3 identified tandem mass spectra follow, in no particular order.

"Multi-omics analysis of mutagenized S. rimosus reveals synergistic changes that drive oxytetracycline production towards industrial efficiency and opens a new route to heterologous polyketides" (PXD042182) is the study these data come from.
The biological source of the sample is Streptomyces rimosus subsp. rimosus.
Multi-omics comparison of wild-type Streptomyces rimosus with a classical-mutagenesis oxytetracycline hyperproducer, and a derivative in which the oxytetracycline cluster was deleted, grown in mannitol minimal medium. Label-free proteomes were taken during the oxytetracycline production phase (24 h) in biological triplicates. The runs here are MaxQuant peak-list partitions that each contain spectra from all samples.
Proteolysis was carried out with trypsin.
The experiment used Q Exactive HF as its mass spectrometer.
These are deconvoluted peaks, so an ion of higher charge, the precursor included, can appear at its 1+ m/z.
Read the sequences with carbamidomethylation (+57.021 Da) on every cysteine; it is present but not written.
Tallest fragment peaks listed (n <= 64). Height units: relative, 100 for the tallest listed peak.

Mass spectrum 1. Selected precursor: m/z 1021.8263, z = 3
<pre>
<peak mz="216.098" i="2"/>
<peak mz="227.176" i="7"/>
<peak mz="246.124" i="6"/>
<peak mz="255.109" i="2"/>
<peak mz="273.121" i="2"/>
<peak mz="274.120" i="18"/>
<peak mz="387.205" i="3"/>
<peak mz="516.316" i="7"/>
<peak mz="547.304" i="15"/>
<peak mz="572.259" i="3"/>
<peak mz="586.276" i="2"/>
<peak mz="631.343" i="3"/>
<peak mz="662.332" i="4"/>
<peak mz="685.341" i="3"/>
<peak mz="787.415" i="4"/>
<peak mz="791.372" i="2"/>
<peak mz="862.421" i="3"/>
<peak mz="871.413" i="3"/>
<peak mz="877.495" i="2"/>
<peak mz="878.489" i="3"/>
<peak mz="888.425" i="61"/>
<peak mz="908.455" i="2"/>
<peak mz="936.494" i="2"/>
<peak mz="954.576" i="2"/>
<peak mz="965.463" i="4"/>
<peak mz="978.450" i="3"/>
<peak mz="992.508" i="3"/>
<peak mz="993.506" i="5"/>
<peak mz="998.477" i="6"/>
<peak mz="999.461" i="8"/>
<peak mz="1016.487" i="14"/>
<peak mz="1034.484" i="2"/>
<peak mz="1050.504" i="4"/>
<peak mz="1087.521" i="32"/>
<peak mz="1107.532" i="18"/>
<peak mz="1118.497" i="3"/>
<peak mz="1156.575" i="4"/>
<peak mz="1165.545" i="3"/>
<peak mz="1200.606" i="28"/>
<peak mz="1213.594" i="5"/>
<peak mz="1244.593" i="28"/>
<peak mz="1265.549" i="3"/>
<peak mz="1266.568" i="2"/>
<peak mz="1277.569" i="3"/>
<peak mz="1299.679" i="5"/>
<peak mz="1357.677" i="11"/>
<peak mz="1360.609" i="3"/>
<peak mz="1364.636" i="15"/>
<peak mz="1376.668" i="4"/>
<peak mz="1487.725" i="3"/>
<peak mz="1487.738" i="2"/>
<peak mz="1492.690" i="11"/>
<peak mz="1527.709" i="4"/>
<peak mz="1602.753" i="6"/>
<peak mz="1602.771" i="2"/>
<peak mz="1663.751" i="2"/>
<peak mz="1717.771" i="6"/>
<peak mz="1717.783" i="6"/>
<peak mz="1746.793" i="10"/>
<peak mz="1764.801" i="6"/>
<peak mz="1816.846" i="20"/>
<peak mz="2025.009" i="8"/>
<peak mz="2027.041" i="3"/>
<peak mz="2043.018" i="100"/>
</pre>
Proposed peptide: SWITSQYDHFVQGNTVLAQPEDAGMIR, 99%
Modified residues: none | Species: Streptomyces rimosus
What each peak is:
<pre>
<peak mz="216.098" i="2"/> <internal SQ>
<peak mz="227.176" i="7"/> <?>
<peak mz="246.124" i="6"/> <a2>
<peak mz="255.109" i="2"/> <internal GNT-18>
<peak mz="273.121" i="2"/> <internal GNT>
<peak mz="274.120" i="18"/> <b2>
<peak mz="387.205" i="3"/> <b3>
<peak mz="516.316" i="7"/> <?>
<peak mz="547.304" i="15"/> <y5>
<peak mz="572.259" i="3"/> <?>
<peak mz="586.276" i="2"/> <?>
<peak mz="631.343" i="3"/> <?>
<peak mz="662.332" i="4"/> <y6>
<peak mz="685.341" i="3"/> <b6-18>
<peak mz="787.415" i="4"/> <?>
<peak mz="791.372" i="2"/> <y7>
<peak mz="862.421" i="3"/> <?>
<peak mz="871.413" i="3"/> <?>
<peak mz="877.495" i="2"/> <?>
<peak mz="878.489" i="3"/> <?>
<peak mz="888.425" i="61"/> <y8>
<peak mz="908.455" i="2"/> <?>
<peak mz="936.494" i="2"/> <?>
<peak mz="954.576" i="2"/> <?>
<peak mz="965.463" i="4"/> <?>
<peak mz="978.450" i="3"/> <?>
<peak mz="992.508" i="3"/> <?>
<peak mz="993.506" i="5"/> <?>
<peak mz="998.477" i="6"/> <y9-18>
<peak mz="999.461" i="8"/> <y9-17>
<peak mz="1016.487" i="14"/> <y9>
<peak mz="1034.484" i="2"/> <?>
<peak mz="1050.504" i="4"/> <?>
<peak mz="1087.521" i="32"/> <y10>
<peak mz="1107.532" i="18"/> <?>
<peak mz="1118.497" i="3"/> <b9>
<peak mz="1156.575" i="4"/> <?>
<peak mz="1165.545" i="3"/> <?>
<peak mz="1200.606" i="28"/> <y11>
<peak mz="1213.594" i="5"/> <?>
<peak mz="1244.593" i="28"/> <?>
<peak mz="1265.549" i="3"/> <b10>
<peak mz="1266.568" i="2"/> <?>
<peak mz="1277.569" i="3"/> <?>
<peak mz="1299.679" i="5"/> <y12>
<peak mz="1357.677" i="11"/> <?>
<peak mz="1360.609" i="3"/> <?>
<peak mz="1364.636" i="15"/> <b11>
<peak mz="1376.668" i="4"/> <?>
<peak mz="1487.725" i="3"/> <?>
<peak mz="1487.738" i="2"/> <?>
<peak mz="1492.690" i="11"/> <b12>
<peak mz="1527.709" i="4"/> <?>
<peak mz="1602.753" i="6"/> <?>
<peak mz="1602.771" i="2"/> <?>
<peak mz="1663.751" i="2"/> <b14>
<peak mz="1717.771" i="6"/> <?>
<peak mz="1717.783" i="6"/> <?>
<peak mz="1746.793" i="10"/> <b15-18>
<peak mz="1764.801" i="6"/> <b15>
<peak mz="1816.846" i="20"/> <?>
<peak mz="2025.009" i="8"/> <?>
<peak mz="2027.041" i="3"/> <?>
<peak mz="2043.018" i="100"/> <?>
</pre>

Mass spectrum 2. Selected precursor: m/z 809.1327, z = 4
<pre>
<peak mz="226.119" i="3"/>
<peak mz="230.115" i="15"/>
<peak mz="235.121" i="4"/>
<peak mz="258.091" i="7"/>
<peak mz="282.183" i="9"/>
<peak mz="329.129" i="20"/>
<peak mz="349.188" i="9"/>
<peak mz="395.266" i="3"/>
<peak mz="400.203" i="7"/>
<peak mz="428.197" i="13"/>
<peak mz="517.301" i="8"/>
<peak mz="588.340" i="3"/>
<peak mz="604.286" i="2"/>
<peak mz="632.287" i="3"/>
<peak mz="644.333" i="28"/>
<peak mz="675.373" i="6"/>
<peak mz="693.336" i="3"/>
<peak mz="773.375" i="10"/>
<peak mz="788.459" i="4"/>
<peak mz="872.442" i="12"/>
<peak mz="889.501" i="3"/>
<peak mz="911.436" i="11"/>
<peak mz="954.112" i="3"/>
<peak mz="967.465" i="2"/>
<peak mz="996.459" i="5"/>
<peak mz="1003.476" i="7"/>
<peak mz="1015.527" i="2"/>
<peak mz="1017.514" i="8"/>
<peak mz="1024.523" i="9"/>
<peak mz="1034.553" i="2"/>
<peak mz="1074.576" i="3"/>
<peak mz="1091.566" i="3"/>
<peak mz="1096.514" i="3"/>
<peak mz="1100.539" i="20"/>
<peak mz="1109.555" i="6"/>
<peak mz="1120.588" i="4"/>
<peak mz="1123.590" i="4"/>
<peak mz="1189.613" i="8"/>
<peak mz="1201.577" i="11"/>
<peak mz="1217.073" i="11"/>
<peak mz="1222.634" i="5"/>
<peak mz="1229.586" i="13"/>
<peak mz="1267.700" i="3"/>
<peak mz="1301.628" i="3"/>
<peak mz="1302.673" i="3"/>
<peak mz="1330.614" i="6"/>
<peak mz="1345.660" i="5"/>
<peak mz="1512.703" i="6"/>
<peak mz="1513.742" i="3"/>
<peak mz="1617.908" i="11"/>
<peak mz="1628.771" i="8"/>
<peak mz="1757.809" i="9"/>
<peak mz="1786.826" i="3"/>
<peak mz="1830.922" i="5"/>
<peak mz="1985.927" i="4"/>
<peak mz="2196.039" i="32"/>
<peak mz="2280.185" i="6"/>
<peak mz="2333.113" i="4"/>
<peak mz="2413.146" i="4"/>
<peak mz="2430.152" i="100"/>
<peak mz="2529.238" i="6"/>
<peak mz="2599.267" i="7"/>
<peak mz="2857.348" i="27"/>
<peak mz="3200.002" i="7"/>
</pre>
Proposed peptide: TAGFPCAVPHPGRPFEPADEPMVEPWWR, 90%
Modified residues: only the fixed ones | Species: Streptomyces rimosus
What each peak is:
<pre>
<peak mz="226.119" i="3"/> <?>
<peak mz="230.115" i="15"/> <b3>
<peak mz="235.121" i="4"/> <internal PH>
<peak mz="258.091" i="7"/> <internal PC>
<peak mz="282.183" i="9"/> <?>
<peak mz="329.129" i="20"/> <internal PCA>
<peak mz="349.188" i="9"/> <?>
<peak mz="395.266" i="3"/> <?>
<peak mz="400.203" i="7"/> <?>
<peak mz="428.197" i="13"/> <internal PCAV>
<peak mz="517.301" i="8"/> <?>
<peak mz="588.340" i="3"/> <?>
<peak mz="604.286" i="2"/> <?>
<peak mz="632.287" i="3"/> <?>
<peak mz="644.333" i="28"/> <y4>
<peak mz="675.373" i="6"/> <?>
<peak mz="693.336" i="3"/> <?>
<peak mz="773.375" i="10"/> <y5>
<peak mz="788.459" i="4"/> <?>
<peak mz="872.442" i="12"/> <y6>
<peak mz="889.501" i="3"/> <?>
<peak mz="911.436" i="11"/> <?>
<peak mz="954.112" i="3"/> <?>
<peak mz="967.465" i="2"/> <?>
<peak mz="996.459" i="5"/> <?>
<peak mz="1003.476" i="7"/> <?>
<peak mz="1015.527" i="2"/> <?>
<peak mz="1017.514" i="8"/> <?>
<peak mz="1024.523" i="9"/> <?>
<peak mz="1034.553" i="2"/> <?>
<peak mz="1074.576" i="3"/> <?>
<peak mz="1091.566" i="3"/> <?>
<peak mz="1096.514" i="3"/> <?>
<peak mz="1100.539" i="20"/> <y8>
<peak mz="1109.555" i="6"/> <?>
<peak mz="1120.588" i="4"/> <?>
<peak mz="1123.590" i="4"/> <?>
<peak mz="1189.613" i="8"/> <?>
<peak mz="1201.577" i="11"/> <?>
<peak mz="1217.073" i="11"/> <?>
<peak mz="1222.634" i="5"/> <?>
<peak mz="1229.586" i="13"/> <y9>
<peak mz="1267.700" i="3"/> <?>
<peak mz="1301.628" i="3"/> <?>
<peak mz="1302.673" i="3"/> <?>
<peak mz="1330.614" i="6"/> <?>
<peak mz="1345.660" i="5"/> <?>
<peak mz="1512.703" i="6"/> <y12>
<peak mz="1513.742" i="3"/> <?>
<peak mz="1617.908" i="11"/> <?>
<peak mz="1628.771" i="8"/> <?>
<peak mz="1757.809" i="9"/> <?>
<peak mz="1786.826" i="3"/> <?>
<peak mz="1830.922" i="5"/> <?>
<peak mz="1985.927" i="4"/> <?>
<peak mz="2196.039" i="32"/> <y18>
<peak mz="2280.185" i="6"/> <?>
<peak mz="2333.113" i="4"/> <y19>
<peak mz="2413.146" i="4"/> <y20-17>
<peak mz="2430.152" i="100"/> <y20>
<peak mz="2529.238" i="6"/> <y21>
<peak mz="2599.267" i="7"/> <?>
<peak mz="2857.348" i="27"/> <y24>
<peak mz="3200.002" i="7"/> <?>
</pre>

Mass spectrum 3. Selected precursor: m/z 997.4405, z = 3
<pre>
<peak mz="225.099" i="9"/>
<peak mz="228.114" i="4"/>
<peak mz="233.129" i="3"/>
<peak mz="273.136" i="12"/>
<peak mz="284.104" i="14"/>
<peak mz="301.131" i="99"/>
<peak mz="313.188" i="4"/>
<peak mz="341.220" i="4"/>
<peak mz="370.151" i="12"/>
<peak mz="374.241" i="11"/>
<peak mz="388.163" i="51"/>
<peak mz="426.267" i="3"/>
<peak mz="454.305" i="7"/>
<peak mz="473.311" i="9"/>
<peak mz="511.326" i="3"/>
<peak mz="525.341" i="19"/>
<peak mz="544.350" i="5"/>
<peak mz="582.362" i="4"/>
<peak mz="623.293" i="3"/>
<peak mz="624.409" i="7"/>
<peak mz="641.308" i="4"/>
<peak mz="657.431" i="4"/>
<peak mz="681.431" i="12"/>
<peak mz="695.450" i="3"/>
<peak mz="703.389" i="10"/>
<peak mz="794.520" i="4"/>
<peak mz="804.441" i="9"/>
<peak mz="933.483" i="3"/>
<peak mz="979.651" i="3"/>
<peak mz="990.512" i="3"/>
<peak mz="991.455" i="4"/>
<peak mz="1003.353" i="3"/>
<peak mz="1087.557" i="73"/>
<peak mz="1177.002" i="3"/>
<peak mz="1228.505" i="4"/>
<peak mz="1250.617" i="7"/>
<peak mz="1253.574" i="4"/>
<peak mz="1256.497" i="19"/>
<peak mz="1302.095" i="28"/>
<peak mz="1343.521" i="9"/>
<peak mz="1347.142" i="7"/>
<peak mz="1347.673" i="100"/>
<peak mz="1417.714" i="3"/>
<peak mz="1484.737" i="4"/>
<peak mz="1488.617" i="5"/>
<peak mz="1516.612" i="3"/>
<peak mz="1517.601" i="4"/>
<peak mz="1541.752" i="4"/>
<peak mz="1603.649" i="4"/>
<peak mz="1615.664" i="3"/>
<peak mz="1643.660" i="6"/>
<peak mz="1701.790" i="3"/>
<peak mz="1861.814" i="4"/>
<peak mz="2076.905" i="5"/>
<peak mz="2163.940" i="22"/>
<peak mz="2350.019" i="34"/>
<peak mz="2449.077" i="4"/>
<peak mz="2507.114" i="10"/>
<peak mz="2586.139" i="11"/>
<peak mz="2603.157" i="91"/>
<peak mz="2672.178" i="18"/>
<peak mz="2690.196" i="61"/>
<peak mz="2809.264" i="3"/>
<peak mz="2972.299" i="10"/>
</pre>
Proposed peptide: YHSPGVWSNTCCGHPYPGETPFAAAAR, 99%
Modified residues: only the fixed ones | Species: Streptomyces rimosus
What each peak is:
<pre>
<peak mz="225.099" i="9"/> <internal HS>
<peak mz="228.114" i="4"/> <?>
<peak mz="233.129" i="3"/> <?>
<peak mz="273.136" i="12"/> <a2>
<peak mz="284.104" i="14"/> <?>
<peak mz="301.131" i="99"/> <b2>
<peak mz="313.188" i="4"/> <?>
<peak mz="341.220" i="4"/> <?>
<peak mz="370.151" i="12"/> <b3-18>
<peak mz="374.241" i="11"/> <?>
<peak mz="388.163" i="51"/> <b3>
<peak mz="426.267" i="3"/> <?>
<peak mz="454.305" i="7"/> <?>
<peak mz="473.311" i="9"/> <?>
<peak mz="511.326" i="3"/> <?>
<peak mz="525.341" i="19"/> <?>
<peak mz="544.350" i="5"/> <?>
<peak mz="582.362" i="4"/> <?>
<peak mz="623.293" i="3"/> <b6-18>
<peak mz="624.409" i="7"/> <?>
<peak mz="641.308" i="4"/> <b6>
<peak mz="657.431" i="4"/> <?>
<peak mz="681.431" i="12"/> <?>
<peak mz="695.450" i="3"/> <?>
<peak mz="703.389" i="10"/> <y7>
<peak mz="794.520" i="4"/> <?>
<peak mz="804.441" i="9"/> <y8>
<peak mz="933.483" i="3"/> <y9>
<peak mz="979.651" i="3"/> <?>
<peak mz="990.512" i="3"/> <y10>
<peak mz="991.455" i="4"/> <?>
<peak mz="1003.353" i="3"/> <?>
<peak mz="1087.557" i="73"/> <y11>
<peak mz="1177.002" i="3"/> <?>
<peak mz="1228.505" i="4"/> <?>
<peak mz="1250.617" i="7"/> <y12>
<peak mz="1253.574" i="4"/> <y23^2>
<peak mz="1256.497" i="19"/> <?>
<peak mz="1302.095" i="28"/> <y24^2>
<peak mz="1343.521" i="9"/> <?>
<peak mz="1347.142" i="7"/> <?>
<peak mz="1347.673" i="100"/> <y13>
<peak mz="1417.714" i="3"/> <?>
<peak mz="1484.737" i="4"/> <y14>
<peak mz="1488.617" i="5"/> <?>
<peak mz="1516.612" i="3"/> <?>
<peak mz="1517.601" i="4"/> <?>
<peak mz="1541.752" i="4"/> <y15>
<peak mz="1603.649" i="4"/> <?>
<peak mz="1615.664" i="3"/> <a14>
<peak mz="1643.660" i="6"/> <b14>
<peak mz="1701.790" i="3"/> <y16>
<peak mz="1861.814" i="4"/> <y17>
<peak mz="2076.905" i="5"/> <y19>
<peak mz="2163.940" i="22"/> <y20>
<peak mz="2350.019" i="34"/> <y21>
<peak mz="2449.077" i="4"/> <y22>
<peak mz="2507.114" i="10"/> <?>
<peak mz="2586.139" i="11"/> <y24-17>
<peak mz="2603.157" i="91"/> <y24>
<peak mz="2672.178" i="18"/> <y25-18>
<peak mz="2690.196" i="61"/> <y25>
<peak mz="2809.264" i="3"/> <y26-18>
<peak mz="2972.299" i="10"/> <?>
</pre>